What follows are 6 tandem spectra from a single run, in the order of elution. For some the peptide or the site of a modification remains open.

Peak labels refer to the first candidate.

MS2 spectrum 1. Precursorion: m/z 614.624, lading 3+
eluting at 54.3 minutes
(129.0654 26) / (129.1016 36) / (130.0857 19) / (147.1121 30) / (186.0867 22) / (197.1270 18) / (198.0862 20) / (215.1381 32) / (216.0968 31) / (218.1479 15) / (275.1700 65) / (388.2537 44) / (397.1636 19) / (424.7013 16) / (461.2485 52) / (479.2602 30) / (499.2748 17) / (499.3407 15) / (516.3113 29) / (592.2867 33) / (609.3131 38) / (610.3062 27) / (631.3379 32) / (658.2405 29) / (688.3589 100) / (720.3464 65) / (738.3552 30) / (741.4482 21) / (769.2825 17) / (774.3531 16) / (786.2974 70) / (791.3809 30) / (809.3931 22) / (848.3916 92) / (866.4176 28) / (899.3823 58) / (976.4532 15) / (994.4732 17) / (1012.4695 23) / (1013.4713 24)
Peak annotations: y1 = 147.1121; y2 = 218.1479; y3 = 275.1700; y4 = 388.2537; y5 = 516.3113; y6 = 631.3379; y7 = 688.3589; y8 = 848.3916; y8++ = 424.7013; y9 = 976.4532; b4 = 479.2602; b6 = 738.3552; b7 = 809.3931; b8 = 866.4176; b9 = 994.4732; y1-H2O = 129.1016; y1-NH3 = 130.0857; b4-H2O = 461.2485; b5-H2O = 592.2867; b6-H2O = 720.3464; b7-H2O = 791.3809; a2 = 215.1381; AG internal = 129.0654; GQ internal = 186.0867; HMQ internal = 397.1636
Proposed peptide: EIVHMQAGQC(+57.02)GN(+0.98)QIGAK
Posterior probability: 0.95
Alternatives: nothing close
Explained intensity: 68%
Measured neutral mass: 1840.850 Da

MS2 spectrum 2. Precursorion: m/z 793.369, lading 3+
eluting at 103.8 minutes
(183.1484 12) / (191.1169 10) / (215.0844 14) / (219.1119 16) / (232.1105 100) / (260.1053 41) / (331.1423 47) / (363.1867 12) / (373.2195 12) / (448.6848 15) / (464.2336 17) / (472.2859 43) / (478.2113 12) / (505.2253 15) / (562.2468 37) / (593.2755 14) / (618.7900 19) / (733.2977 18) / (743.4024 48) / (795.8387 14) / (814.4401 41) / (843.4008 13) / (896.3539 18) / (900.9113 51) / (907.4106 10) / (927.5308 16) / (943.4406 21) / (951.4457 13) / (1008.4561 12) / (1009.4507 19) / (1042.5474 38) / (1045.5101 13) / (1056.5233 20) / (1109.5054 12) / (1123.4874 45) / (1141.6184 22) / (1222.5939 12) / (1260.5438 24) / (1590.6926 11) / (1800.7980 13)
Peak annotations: y3 = 363.1867; y4 = 464.2336; y5 = 593.2755; y8 = 951.4457; y10 = 1123.4874; y10++ = 562.2468; y11 = 1260.5438; y14 = 1590.6926; y14++ = 795.8387; y16 = 1800.7980; y16++ = 900.9113; b2 = 260.1053; b3 = 331.1423; b4 = 478.2113; a2 = 232.1105; AF-CO internal = 191.1169; AF internal = 219.1119
Proposed peptide: C(+57.02)VAFVPISGWHGDNMIETSEK isolated at M+1
Posterior probability: 0.99
Alternatives: nothing close
Explained intensity: 51%
Measured neutral mass: 2377.085 Da (M+1 peak)

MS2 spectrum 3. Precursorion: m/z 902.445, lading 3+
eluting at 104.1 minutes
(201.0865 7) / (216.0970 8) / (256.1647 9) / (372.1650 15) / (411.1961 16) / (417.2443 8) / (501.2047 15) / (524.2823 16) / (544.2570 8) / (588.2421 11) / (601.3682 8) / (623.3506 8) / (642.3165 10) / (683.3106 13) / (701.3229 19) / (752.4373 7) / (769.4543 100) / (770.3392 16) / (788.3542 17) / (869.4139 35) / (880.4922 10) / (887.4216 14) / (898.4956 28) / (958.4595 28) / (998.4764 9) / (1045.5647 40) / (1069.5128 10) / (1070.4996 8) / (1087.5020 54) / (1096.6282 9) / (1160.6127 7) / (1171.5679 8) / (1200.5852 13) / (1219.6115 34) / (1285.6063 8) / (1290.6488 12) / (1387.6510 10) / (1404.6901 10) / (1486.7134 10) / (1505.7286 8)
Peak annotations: y5 = 601.3682; y7 = 769.4543; y8 = 898.4956; y9 = 1045.5647; y10 = 1219.6115; y11 = 1290.6488; y12 = 1404.6901; y13 = 1505.7286; b3 = 372.1650; b4 = 501.2047; b5 = 588.2421; b6 = 701.3229; b7 = 788.3542; b8 = 887.4216; b9 = 958.4595; b10 = 1087.5020; b10++ = 544.2570; b11 = 1200.5852; b14 = 1486.7134; y8-H2O = 880.4922; y12-NH3 = 1387.6510; b6-H2O = 683.3106; b7-H2O = 770.3392; b8-H2O = 869.4139; b12-H2O++ = 642.3165; AE internal = 201.0865; TN internal = 216.0970; PANQ internal = 411.1961; PANQL internal = 524.2823; PANQLV internal = 623.3506
Proposed peptide: AYHESLSVAEITNAC(+71.04)FEPANQLVK
Posterior probability: 0.90
Alternatives: nothing close
Explained intensity: 88%
Measured neutral mass: 2704.313 Da

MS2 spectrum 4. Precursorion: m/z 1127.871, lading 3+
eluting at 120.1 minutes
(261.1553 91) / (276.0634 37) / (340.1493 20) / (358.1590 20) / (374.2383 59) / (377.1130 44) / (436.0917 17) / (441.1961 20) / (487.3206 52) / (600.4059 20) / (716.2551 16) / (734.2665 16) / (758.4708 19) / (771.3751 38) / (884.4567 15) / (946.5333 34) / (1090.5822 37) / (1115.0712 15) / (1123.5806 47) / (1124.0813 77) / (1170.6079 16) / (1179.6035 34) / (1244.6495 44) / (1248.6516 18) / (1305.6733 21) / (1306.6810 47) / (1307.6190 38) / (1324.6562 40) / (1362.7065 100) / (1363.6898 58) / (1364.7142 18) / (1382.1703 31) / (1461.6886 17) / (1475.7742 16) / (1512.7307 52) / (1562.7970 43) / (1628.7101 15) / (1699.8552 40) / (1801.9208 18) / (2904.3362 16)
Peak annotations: y2 = 261.1553; y3 = 374.2383; y4 = 487.3206; y5 = 600.4059; y7 = 758.4708; y9 = 946.5333; y11 = 1090.5822; y13 = 1248.6516; y14 = 1305.6733; y15 = 1362.7065; y16 = 1475.7742; y17 = 1562.7970; y18 = 1699.8552; y23++ = 1123.5806; y25++ = 1244.6495; y26++ = 1324.6562; y27++ = 1382.1703; y29++ = 1512.7307; b3 = 358.1590; b6 = 734.2665; y23-NH3++ = 1115.0712; y24-NH3++ = 1179.6035; b3-H2O = 340.1493; b4-H2O = 441.1961; b6-H2O = 716.2551; C(+57.02)D internal = 276.0634; TC(+57.02)D internal = 377.1130; C(+57.02)DC(+57.02) internal = 436.0917; y23++ M+1 = 1124.0813
Proposed peptide: EVETC(+57.02)DC(+57.02)LQ(+0.98)GFQLTHSLGGGTGSGMGTLLINK
Posterior probability: 0.45
Alternatives: EVETC(+57.02)DC(+57.02)LQGFQLTHSLGGGTGSGMGTLLINK isolated at M+1 (prob. 0.35); EVETC(+57.02)DC(+57.02)LQGFQ(+0.98)LTHSLGGGTGSGMGTLLINK (prob. 0.15)
Measured neutral mass: 3380.591 Da

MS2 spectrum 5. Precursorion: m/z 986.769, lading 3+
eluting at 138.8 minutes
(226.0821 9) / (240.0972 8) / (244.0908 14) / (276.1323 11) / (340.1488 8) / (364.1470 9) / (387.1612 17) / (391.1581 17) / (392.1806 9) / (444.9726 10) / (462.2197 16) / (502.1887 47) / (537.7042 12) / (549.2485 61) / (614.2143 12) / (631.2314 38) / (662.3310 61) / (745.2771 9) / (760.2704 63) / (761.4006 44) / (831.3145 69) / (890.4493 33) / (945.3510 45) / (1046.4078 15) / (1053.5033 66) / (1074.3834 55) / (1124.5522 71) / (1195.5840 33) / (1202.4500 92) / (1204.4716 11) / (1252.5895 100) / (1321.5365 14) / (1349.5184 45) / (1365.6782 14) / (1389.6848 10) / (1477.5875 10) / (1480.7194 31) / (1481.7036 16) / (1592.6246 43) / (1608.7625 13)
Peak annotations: y4 = 462.2197; y5 = 549.2485; y6 = 662.3310; y7 = 761.4006; y8 = 890.4493; y9 = 1053.5033; y10 = 1124.5522; y11 = 1195.5840; y12 = 1252.5895; y13 = 1365.6782; y14 = 1480.7194; y15 = 1608.7625; b3 = 387.1612; b4 = 502.1887; b5 = 631.2314; b6 = 760.2704; b7 = 831.3145; b8 = 945.3510; b9 = 1074.3834; b9++ = 537.7042; b10 = 1202.4500; b11 = 1349.5184; b12 = 1477.5875; b13 = 1592.6246; b5-NH3 = 614.2143; NE-H2O internal = 226.0821; NE internal = 244.0908; QF internal = 276.1323; AYE internal = 364.1470; FQD internal = 391.1581; YEV internal = 392.1806
Proposed peptide: RDDDEEANEQFQDLGAAYEVLSDAEK isolated at M+1
Posterior probability: 0.99
Alternatives: nothing close
Explained intensity: 92%
Measured neutral mass: 2957.285 Da (M+1 peak)

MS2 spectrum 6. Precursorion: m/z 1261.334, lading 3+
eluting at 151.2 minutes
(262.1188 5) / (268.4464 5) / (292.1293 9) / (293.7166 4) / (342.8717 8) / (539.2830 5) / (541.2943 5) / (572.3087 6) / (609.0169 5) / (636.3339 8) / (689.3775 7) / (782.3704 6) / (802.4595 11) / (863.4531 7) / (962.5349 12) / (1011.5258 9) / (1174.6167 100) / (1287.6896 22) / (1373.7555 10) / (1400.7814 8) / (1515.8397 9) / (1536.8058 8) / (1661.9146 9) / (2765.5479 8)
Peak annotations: y5 = 636.3339; y7 = 863.4531; y8 = 962.5349; y9++ = 539.2830; y10 = 1174.6167; y11 = 1287.6896; y12 = 1400.7814; y14 = 1661.9146; b6 = 572.3087; b13 = 1373.7555; b14 = 1536.8058; FN internal = 262.1188; YQ internal = 292.1293; PVNHQI internal = 689.3775
Proposed peptide: VSSGQLPVNHQIIYQLQDVFNLLPDVNLQDFVK isolated at M+1
Posterior probability: 0.45
Alternatives: VSSGQLPVNHQIIYQLQ(+0.98)DVFNLLPDVNLQDFVK (prob. 0.15); VSSGQLPVNHQIIYQ(+0.98)LQDVFNLLPDVNLQDFVK (prob. 0.15); VSSGQLPVNHQIIYQLQDVFN(+0.98)LLPDVNLQDFVK (prob. 0.10)
Measured neutral mass: 3780.980 Da (M+1 peak)

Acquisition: Sample: Mytilus edulis. Experimental condition: material: digestive gland mitochondria; extract: phosphoprotein enrichment; treatment: hypoxia-reoxygenation (10 min anoxia, 15 min reoxygenation). The protease used was trypsin. Instrument of acquisition: Q Exactive.